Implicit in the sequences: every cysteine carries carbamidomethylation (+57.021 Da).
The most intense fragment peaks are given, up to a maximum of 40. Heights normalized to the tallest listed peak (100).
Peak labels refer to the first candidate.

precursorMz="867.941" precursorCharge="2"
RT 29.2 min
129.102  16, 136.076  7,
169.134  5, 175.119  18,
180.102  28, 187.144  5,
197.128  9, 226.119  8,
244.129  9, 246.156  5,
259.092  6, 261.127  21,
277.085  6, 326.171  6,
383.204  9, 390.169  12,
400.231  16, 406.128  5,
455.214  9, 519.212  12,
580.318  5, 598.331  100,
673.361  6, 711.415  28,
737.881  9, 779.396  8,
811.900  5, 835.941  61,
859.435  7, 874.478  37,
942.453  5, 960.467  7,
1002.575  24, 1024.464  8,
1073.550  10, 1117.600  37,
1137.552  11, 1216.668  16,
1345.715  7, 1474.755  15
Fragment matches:
175.119	y1
400.231	y3
598.331	y5
711.415	y6
874.478	y7
1002.575	y8
1117.600	y9
1216.668	y10
1345.715	y11
673.361	y11(2+)
1474.755	y12
737.881	y12(2+)
261.127	b2
390.169	b3
519.212	b4
1024.464	b8
1137.552	b9
383.204	y3-NH3
580.318	y5-H2O
197.128	b2-CH4SO
326.171	b3-CH4SO
455.214	b4-CH4SO
960.467	b8-CH4SO
1073.550	b9-CH4SO
835.941	precursor-CH4SO(2+)
859.435	precursor-NH3(2+)
226.119	PQ internal
244.129	DK internal
259.092	EE internal
277.085	M(ox)E internal
406.128	M(ox)EE internal
136.076	imm. Y
ID: LM(ox)EEVDKYIPTPQR
Conf.: 99%
Other candidates: n/a
Backbone bonds with an ion: 10 of 13; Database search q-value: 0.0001; From protein: Elongation factor Tu (tuf, A3DJ00); Taxon: Acetivibrio thermocellus

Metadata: Sample conditions: organism: SEM1b microbial consortium (Ruminiclostridium thermocellum, Coprothermobacter proteolyticus, Methanothermobacter thermautotrophicus and others); material: cells from culture; medium: spruce cellulose medium; time: 23 h. Protease: trypsin. Setup: Q Exactive, HCD.